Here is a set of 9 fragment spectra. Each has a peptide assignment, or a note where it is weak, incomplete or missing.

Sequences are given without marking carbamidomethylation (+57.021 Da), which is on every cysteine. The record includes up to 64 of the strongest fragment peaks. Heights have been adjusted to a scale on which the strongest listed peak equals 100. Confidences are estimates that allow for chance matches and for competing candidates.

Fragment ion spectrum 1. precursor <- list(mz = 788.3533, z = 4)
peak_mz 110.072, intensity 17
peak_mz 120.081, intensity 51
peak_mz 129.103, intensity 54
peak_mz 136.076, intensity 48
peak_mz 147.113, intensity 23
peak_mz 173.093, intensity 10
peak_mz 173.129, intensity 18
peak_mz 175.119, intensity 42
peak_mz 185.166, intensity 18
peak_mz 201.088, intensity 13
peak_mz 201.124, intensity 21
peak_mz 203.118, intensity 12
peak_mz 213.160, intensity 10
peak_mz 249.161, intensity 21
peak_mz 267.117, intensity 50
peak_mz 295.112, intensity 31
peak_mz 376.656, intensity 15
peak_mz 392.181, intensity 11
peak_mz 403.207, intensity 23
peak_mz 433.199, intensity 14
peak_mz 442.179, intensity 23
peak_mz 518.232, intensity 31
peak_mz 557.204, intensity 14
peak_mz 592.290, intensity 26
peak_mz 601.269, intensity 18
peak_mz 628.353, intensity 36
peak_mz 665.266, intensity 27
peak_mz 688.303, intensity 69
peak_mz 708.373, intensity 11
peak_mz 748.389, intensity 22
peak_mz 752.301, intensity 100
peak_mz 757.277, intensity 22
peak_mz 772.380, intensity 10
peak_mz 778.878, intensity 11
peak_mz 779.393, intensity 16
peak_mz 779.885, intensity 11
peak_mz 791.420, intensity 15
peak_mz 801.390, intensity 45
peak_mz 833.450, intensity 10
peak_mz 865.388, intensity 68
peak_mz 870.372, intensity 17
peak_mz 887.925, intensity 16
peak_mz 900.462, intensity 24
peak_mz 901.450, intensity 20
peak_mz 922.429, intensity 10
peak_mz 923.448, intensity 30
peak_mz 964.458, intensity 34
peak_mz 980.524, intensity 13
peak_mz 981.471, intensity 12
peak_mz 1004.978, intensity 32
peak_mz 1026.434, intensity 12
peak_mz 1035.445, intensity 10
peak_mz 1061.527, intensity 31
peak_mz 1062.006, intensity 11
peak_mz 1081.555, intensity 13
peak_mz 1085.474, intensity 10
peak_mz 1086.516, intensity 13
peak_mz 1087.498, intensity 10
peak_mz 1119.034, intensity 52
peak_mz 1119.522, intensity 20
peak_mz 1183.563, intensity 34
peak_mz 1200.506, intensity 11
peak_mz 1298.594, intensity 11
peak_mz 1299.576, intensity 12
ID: TLYDAELS(ph)QMQSHISDTSVVLSM(ox)DNNR (prob. 30%); alternatively TLYDAELSQMQS(ph)HISDTSVVLSM(ox)DNNR (prob. 15%); alternatively TLYDAELSQMQSHIS(ph)DTSVVLSM(ox)DNNR (prob. 15%); alternatively TLYDAELSQMQSHISDTS(ph)VVLSM(ox)DNNR (prob. 10%)
The doubt is over which residue is modified.
Measured neutral mass: 3149.384 Da
Ion assignments for the leading candidate: y1+ at 175.119, y3+ at 403.207, y4+ at 518.232, y5+ at 665.266, y6+ at 752.301, y6++ at 376.656, y7+ at 865.388, y7++ at 433.199, y8+ at 964.458, y5-CH4SO+ at 601.269, y6-CH4SO+ at 688.303, y7-CH4SO+ at 801.390, y8-CH4SO+ at 900.462, b18-H2O++ at 1035.445, b19-NH3++ at 1085.474, LYD internal at 392.181, imm. H at 110.072, imm. Y at 136.076

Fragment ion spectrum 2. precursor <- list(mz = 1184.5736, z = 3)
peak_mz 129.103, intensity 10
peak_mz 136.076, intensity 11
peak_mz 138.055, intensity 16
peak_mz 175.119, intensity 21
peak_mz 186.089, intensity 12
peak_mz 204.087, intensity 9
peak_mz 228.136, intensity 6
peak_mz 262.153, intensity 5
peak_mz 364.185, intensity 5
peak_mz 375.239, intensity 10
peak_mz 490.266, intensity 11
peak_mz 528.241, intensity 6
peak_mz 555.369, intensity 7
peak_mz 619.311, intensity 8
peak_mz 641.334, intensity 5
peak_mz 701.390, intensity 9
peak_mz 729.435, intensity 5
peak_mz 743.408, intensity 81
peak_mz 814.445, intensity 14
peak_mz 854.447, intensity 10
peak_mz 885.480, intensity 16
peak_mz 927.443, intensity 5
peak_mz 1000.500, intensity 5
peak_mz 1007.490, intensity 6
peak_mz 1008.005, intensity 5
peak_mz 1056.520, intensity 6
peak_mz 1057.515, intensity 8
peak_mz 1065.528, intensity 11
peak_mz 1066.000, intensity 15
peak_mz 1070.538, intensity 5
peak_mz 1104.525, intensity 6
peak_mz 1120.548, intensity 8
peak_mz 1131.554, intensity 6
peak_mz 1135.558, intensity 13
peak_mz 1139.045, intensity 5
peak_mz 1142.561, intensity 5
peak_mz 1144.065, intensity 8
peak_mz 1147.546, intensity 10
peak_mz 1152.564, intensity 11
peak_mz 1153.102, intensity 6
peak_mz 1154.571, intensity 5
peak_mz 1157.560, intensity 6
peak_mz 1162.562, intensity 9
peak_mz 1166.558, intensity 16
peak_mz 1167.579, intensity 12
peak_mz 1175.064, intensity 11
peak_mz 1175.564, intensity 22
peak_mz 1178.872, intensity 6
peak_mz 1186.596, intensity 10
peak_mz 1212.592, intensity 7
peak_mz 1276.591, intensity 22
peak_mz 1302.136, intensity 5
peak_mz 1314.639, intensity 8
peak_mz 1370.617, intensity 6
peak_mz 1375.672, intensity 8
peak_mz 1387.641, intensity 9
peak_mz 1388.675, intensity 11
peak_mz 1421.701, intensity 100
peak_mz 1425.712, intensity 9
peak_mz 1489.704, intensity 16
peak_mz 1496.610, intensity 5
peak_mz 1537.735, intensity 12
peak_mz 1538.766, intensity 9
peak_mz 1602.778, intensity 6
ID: GQVGGEINVEM(ox)DAAPGVDLSRILNEMRDQYEK picked at isotope +2 (prob. 60%)
Measured neutral mass: 3550.699 Da (M+2 peak)
Ion assignments: y20++ at 1153.102, b2+ at 186.089, b6+ at 528.241, b7+ at 641.334, b9+ at 854.447, b14+ at 1387.641, b21++ at 1056.520, y1-H2O+ at 129.103, y11-NH3+ at 1421.701, b14-NH3+ at 1370.617, b27-H2O++ at 1425.712, imm. Y at 136.076

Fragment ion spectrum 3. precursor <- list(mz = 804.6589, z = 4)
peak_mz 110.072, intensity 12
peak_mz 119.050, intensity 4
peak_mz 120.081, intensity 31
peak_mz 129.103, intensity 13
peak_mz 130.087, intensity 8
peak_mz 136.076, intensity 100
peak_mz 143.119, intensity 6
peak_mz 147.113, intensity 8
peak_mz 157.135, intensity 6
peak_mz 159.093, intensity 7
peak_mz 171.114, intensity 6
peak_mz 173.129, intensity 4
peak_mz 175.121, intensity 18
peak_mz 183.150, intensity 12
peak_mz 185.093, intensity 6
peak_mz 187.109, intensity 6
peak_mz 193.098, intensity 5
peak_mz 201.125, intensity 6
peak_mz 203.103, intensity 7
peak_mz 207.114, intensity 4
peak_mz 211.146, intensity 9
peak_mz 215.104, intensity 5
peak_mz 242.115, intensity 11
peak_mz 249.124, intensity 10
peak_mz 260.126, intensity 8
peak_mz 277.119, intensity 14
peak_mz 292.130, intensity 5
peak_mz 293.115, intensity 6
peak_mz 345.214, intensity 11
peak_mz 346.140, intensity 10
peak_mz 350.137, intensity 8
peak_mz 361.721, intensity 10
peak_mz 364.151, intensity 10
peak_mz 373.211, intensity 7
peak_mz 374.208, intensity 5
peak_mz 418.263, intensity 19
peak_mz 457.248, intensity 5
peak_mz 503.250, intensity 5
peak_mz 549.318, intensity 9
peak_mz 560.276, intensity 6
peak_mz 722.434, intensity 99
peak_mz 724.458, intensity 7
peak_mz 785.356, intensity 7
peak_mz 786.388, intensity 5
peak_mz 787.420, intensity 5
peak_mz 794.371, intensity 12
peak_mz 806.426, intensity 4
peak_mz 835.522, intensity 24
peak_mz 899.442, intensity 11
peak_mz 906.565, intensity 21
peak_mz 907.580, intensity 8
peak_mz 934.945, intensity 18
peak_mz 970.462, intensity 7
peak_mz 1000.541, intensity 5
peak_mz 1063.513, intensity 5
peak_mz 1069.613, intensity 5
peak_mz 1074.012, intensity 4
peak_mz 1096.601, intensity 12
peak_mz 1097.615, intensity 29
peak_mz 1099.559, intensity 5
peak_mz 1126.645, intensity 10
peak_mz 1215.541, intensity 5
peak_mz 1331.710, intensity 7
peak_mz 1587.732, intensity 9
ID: TTGIVM(ox)DSGDGVTHTVPIYEGYALP(ox)HAILR (prob. 20%); alternatively TTGIVM(ox)DSGDGVTHTVPIYEGYALPH(ox)AILR (prob. 15%)
The doubt is over which residue is modified.
Measured neutral mass: 3214.606 Da
Ion assignments for the leading candidate: y1+ at 175.121, y6+ at 722.434, y6++ at 361.721, y7+ at 835.522, y7++ at 418.263, y8+ at 906.565, y9+ at 1069.613, y10+ at 1126.645, b2+ at 203.103, b3+ at 260.126, b4+ at 373.211, b16+ at 1587.732, b16++ at 794.371, b18++ at 899.442, b21++ at 1074.012, y14-NH3++ at 806.426, b2-H2O+ at 185.093, b3-H2O+ at 242.115, a4+ at 345.214, GI-CO internal at 143.119, GI internal at 171.114, VT-CO internal at 173.129, PI-CO internal at 183.150, VT internal at 201.125, PI internal at 211.146, GYA internal at 292.130, YE internal at 293.115, YEG internal at 350.137, PIY internal at 374.208, PIYE internal at 503.250, PIYEG internal at 560.276, imm. H at 110.072, imm. Y at 136.076

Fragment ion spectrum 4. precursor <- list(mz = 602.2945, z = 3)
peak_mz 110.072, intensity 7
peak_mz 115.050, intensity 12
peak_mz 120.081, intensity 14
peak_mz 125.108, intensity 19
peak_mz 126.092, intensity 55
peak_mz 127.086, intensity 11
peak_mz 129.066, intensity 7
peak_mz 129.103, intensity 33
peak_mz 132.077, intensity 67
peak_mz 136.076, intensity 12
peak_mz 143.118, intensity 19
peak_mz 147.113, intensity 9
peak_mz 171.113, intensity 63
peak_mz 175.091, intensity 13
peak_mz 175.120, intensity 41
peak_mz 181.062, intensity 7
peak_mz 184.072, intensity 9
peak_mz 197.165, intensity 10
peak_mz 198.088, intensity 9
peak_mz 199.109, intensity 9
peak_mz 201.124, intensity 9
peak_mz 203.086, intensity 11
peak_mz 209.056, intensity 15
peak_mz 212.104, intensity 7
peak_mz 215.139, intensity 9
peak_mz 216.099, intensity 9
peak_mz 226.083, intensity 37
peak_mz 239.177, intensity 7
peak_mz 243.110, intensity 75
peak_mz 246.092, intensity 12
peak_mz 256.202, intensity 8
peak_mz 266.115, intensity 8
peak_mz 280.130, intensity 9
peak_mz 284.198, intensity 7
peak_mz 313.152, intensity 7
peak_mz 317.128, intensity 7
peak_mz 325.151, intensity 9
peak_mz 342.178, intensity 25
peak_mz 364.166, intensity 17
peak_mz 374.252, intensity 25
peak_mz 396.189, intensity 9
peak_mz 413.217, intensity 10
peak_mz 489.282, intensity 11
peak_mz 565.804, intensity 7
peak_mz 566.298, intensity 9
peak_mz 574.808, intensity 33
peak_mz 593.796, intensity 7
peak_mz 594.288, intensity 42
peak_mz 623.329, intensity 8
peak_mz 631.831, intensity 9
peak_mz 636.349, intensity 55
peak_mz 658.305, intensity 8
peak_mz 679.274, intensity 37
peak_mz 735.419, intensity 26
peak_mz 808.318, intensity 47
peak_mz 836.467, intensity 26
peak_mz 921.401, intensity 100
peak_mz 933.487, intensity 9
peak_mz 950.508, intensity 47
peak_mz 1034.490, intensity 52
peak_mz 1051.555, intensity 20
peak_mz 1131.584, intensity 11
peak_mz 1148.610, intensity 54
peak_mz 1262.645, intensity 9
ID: no reliable match
Measured neutral mass: 1803.862 Da

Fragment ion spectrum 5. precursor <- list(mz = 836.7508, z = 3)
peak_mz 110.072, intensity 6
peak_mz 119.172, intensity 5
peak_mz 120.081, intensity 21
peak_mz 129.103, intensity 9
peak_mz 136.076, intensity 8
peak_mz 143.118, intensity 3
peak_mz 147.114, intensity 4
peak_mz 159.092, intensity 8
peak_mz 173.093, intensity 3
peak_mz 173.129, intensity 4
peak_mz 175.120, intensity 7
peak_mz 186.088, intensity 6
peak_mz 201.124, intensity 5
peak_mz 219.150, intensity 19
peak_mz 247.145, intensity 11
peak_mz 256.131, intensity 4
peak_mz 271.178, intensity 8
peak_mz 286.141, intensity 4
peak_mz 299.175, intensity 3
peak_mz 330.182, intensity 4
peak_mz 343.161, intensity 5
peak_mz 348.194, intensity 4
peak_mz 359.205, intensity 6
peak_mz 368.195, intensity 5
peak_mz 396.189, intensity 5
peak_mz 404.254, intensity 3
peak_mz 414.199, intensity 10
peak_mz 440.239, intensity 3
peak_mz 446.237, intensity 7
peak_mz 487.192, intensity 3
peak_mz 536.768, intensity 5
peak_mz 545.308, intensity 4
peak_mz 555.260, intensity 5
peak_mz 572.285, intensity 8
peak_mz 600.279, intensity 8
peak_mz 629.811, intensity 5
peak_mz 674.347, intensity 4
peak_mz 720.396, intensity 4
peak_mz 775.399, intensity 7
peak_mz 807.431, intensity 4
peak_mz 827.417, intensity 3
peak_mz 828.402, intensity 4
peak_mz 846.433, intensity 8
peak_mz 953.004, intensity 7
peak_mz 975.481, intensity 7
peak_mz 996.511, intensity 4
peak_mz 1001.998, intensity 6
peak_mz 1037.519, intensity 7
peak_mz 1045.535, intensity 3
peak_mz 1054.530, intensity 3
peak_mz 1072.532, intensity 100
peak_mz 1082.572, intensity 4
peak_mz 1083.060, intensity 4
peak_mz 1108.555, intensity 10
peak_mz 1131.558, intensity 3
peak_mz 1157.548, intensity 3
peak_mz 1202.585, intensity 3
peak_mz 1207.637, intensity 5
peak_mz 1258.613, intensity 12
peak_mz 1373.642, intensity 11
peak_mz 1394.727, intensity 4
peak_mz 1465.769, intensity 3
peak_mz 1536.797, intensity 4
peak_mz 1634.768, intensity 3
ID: VFTASPASIAATSFS(ph)EDTLKKEK (prob. 75%); alternatively VFTASPASIAATSFSEDT(ph)LKKEK (prob. 5%); alternatively VFTASPASIAATS(ph)FSEDTLKKEK (prob. 5%)
The doubt is over which residue is modified.
Taxon: Homo sapiens; Measured neutral mass: 2507.231 Da
Ion assignments for the leading candidate: y1+ at 147.114, y3+ at 404.254, y9+ at 1157.548, y14+ at 1634.768, y18++ at 1001.998, y21++ at 1131.558, b2+ at 247.145, b3+ at 348.194, b7+ at 674.347, y1-H2O+ at 129.103, y11-H2O+ at 1373.642, y12-H3PO4+ at 1394.727, y13-H3PO4+ at 1465.769, y14-H3PO4+ at 1536.797, y18-H3PO4++ at 953.004, y19-H3PO4++ at 996.511, y20-NH3++ at 1072.532, y21-H3PO4++ at 1082.572, b3-H2O+ at 330.182, b21-NH3++ at 1108.555, a2+ at 219.150, TA internal at 173.093, SI-CO internal at 173.129, SI internal at 201.124, ASP internal at 256.131, SPAS internal at 343.161, imm. F at 120.081

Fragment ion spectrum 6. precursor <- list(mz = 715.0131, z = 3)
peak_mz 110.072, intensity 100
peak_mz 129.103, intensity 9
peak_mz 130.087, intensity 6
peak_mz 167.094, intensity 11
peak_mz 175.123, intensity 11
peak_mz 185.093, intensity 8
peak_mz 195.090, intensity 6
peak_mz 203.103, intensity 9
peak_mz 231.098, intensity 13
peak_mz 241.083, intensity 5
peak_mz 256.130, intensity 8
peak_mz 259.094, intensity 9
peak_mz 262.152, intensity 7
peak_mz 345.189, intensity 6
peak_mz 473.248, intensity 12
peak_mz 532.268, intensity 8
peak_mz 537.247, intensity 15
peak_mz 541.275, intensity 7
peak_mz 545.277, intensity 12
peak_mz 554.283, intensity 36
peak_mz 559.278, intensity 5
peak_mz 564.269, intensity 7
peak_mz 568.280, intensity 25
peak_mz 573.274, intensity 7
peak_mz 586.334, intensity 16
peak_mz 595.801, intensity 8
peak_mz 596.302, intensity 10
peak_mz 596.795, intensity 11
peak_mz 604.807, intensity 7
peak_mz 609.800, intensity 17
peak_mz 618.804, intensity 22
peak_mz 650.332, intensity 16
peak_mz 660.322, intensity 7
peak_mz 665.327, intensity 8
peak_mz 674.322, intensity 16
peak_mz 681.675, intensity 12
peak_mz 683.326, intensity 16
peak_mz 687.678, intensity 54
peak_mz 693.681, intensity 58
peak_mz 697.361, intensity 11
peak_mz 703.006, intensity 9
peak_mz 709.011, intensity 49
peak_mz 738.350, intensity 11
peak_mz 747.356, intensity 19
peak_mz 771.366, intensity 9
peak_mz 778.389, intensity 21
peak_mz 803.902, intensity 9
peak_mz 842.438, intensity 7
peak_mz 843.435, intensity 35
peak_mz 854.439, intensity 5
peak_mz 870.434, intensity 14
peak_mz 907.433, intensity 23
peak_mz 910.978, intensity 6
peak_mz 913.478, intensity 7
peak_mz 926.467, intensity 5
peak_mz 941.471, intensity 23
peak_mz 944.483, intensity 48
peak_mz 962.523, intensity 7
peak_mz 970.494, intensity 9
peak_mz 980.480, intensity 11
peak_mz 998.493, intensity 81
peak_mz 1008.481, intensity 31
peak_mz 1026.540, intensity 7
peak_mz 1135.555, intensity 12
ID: EELNREVAGHTEQLQM(ox)SR (prob. 99%)
Molecular formula: C86H143N29O33S; Backbone bonds with an ion: 11 of 17; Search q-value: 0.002; Taxon: Homo sapiens; Measured neutral mass: 2142.017 Da
Ion assignments: y2+ at 262.152, y4+ at 537.247, y5+ at 650.332, y6+ at 778.389, y7+ at 907.433, y8+ at 1008.481, y9++ at 573.274, b2+ at 259.094, b6+ at 771.366, b7+ at 870.434, b8+ at 941.471, b9+ at 998.493, b10+ at 1135.555, b10++ at 568.280, b11++ at 618.804, b12++ at 683.326, b13++ at 747.356, b14++ at 803.902, y3-CH4SO+ at 345.189, y4-CH4SO+ at 473.248, y5-CH4SO+ at 586.334, y7-CH4SO+ at 843.435, y8-CH4SO+ at 944.483, y9-CH4SO++ at 541.275, y9-H2O++ at 564.269, b2-H2O+ at 241.083, b9-H2O+ at 980.480, b10-H2O++ at 559.278, b11-H2O++ at 609.800, b12-H2O++ at 674.322, b13-H2O++ at 738.350, a2+ at 231.098, a7+ at 842.438, a8+ at 913.478, a9+ at 970.494, precursor-CH4SO+++ at 693.681, precursor-H2O+++ at 709.011, GH-CO internal at 167.094, GH internal at 195.090, imm. H at 110.072

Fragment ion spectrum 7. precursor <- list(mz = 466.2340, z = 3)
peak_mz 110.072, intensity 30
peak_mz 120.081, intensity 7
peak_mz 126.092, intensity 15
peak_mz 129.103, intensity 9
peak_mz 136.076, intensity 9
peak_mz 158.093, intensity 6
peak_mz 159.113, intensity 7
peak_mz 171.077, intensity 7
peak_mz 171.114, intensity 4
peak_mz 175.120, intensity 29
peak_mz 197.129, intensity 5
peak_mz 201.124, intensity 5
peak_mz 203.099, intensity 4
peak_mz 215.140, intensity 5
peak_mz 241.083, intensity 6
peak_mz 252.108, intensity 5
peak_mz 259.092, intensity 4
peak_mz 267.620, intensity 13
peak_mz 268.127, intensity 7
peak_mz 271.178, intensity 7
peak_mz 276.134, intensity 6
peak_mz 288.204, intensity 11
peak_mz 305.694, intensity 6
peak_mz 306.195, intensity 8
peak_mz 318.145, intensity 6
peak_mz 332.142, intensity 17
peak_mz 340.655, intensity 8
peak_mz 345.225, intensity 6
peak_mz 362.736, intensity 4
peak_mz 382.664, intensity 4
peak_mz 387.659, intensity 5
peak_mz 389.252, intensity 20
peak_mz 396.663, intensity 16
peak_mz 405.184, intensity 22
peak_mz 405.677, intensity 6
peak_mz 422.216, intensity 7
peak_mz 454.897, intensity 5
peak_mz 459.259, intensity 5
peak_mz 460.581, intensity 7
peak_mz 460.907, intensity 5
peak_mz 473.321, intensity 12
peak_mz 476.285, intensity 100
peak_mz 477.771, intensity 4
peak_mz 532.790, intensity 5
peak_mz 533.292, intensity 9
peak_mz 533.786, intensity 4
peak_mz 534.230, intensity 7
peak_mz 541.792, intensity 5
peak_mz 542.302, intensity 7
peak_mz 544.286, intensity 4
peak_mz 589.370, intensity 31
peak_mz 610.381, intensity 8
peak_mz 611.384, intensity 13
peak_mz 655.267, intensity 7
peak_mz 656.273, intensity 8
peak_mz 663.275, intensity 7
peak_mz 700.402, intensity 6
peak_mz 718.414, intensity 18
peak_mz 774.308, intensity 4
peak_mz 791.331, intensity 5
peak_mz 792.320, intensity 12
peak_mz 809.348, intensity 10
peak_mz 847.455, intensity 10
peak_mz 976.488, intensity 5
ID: (ac)-KNHEEEVNSLR (prob. 90%)
Molecular formula: C57H93N19O22; Backbone bonds with an ion: 7 of 10; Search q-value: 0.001; Taxon: Homo sapiens; Measured neutral mass: 1395.680 Da
Ion assignments: y1+ at 175.120, y2+ at 288.204, b1+ at 171.114, b3+ at 422.216, b4++ at 276.134, b5++ at 340.655, b6+ at 809.348, y1-NH3+ at 158.093, y2-NH3+ at 271.178, b2-NH3+ at 268.127, b3-NH3++ at 203.099, b4-NH3+ at 534.230, b4-NH3++ at 267.620, b5-NH3+ at 663.275, b5-NH3++ at 332.142, b6-H2O+ at 791.331, b6-NH3+ at 792.320, b6-NH3++ at 396.663, imm. H at 110.072

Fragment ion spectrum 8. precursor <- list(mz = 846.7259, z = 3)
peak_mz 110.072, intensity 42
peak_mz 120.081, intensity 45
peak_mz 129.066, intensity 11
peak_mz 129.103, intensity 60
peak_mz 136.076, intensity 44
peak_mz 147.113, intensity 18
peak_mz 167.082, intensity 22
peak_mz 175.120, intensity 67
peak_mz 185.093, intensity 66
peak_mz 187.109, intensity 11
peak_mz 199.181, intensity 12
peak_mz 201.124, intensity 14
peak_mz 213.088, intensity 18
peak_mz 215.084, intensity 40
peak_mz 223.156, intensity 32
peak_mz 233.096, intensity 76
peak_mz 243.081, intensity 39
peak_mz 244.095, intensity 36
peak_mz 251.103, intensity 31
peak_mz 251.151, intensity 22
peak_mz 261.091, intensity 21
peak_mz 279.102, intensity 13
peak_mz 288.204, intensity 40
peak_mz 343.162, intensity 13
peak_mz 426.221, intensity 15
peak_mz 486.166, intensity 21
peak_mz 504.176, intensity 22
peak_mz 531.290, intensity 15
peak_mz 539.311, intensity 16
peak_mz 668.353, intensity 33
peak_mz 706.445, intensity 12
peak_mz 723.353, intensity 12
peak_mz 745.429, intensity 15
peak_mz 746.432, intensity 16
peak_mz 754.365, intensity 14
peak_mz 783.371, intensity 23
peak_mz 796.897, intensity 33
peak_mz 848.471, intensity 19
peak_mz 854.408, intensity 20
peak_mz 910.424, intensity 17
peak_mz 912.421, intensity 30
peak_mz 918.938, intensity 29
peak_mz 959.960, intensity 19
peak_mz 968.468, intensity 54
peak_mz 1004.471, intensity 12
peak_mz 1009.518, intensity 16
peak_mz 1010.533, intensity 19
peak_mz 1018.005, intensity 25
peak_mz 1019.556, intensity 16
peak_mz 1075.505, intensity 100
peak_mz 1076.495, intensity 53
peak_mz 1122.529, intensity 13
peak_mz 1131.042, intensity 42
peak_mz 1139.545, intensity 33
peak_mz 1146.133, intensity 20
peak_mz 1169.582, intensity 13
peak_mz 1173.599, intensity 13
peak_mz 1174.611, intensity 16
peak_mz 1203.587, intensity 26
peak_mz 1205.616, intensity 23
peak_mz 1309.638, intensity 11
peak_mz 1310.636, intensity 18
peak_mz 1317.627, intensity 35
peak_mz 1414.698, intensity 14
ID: (ac)-SMQDVVEDFKNKYEDEINHR (prob. 80%)
Measured neutral mass: 2537.156 Da
Ion assignments: y1+ at 175.120, y3+ at 426.221, y4+ at 539.311, y5+ at 668.353, y6+ at 783.371, y7+ at 912.421, y9+ at 1203.587, y10+ at 1317.627, y11++ at 723.353, y12++ at 796.897, y13++ at 854.408, y14++ at 918.938, y15++ at 968.468, y16++ at 1018.005, y17++ at 1075.505, y18++ at 1139.545, b2+ at 261.091, b4+ at 504.176, y14-NH3++ at 910.424, y15-NH3++ at 959.960, y18-NH3++ at 1131.042, b2-H2O+ at 243.081, b4-H2O+ at 486.166, a2+ at 233.096, QD internal at 244.095, QDV internal at 343.162, imm. H at 110.072, imm. F at 120.081, imm. Y at 136.076

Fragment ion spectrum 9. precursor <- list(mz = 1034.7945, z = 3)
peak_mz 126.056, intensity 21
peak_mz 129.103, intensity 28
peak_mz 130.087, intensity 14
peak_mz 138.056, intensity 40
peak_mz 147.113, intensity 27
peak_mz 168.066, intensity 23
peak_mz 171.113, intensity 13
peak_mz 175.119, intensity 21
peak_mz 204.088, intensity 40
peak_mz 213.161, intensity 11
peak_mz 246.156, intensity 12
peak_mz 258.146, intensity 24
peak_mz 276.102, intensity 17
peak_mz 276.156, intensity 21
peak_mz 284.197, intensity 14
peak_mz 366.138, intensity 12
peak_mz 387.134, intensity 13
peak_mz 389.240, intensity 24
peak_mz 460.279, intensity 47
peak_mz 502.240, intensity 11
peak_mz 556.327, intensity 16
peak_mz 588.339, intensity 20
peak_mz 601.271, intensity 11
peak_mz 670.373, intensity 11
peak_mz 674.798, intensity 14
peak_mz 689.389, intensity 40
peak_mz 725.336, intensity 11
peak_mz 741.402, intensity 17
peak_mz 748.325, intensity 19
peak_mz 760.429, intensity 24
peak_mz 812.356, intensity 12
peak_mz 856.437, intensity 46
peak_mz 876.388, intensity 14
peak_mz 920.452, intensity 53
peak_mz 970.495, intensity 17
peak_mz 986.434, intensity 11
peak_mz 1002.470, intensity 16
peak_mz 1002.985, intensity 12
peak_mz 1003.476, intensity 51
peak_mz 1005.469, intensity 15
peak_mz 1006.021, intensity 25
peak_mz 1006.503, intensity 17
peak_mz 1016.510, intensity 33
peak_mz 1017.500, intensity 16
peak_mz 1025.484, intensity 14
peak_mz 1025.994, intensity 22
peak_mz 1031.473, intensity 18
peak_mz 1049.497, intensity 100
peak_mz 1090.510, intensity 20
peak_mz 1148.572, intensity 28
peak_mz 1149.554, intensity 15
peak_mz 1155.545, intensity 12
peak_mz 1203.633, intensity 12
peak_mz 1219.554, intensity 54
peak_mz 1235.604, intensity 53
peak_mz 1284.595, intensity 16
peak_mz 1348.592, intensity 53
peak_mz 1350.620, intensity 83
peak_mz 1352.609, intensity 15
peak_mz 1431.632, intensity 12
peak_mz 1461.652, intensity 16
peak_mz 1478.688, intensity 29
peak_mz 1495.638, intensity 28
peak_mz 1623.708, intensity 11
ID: YN(deam)RDFESHITSYKQNPEQSADEDAEK (prob. 20%); alternatively YNRDFESHITSYKQN(deam)PEQSADEDAEK (prob. 10%); alternatively YNRDFESHITSYKQ(deam)NPEQSADEDAEK (prob. 5%)
Measured neutral mass: 3101.362 Da
Ion assignments for the leading candidate: y1+ at 147.113, y2+ at 276.156, y15++ at 876.388, y1-H2O+ at 129.103, y1-NH3+ at 130.087, y2-H2O+ at 258.146, y25-NH3++ at 1461.652

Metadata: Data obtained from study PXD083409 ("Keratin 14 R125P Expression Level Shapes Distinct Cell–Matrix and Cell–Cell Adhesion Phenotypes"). The sample comes from Homo sapiens. The study asks how the expression level of the dominant keratin 14 R125P mutation, which causes epidermolysis bullosa simplex, reshapes the adhesome and matrisome. Integrin adhesion complexes were isolated from isogenic human keratinocyte lines expressing defined ratios of wild-type and mutant K14 and quantified by label-free spectral-count proteomics. Experimental condition: material: integrin adhesion complexes from keratinocytes; time: 72 h culture; extract: DTBP-crosslinked integrin adhesion complex isolation, in-gel trypsin digestion. enzyme=trypsin. Instrument used: Q Exactive HF.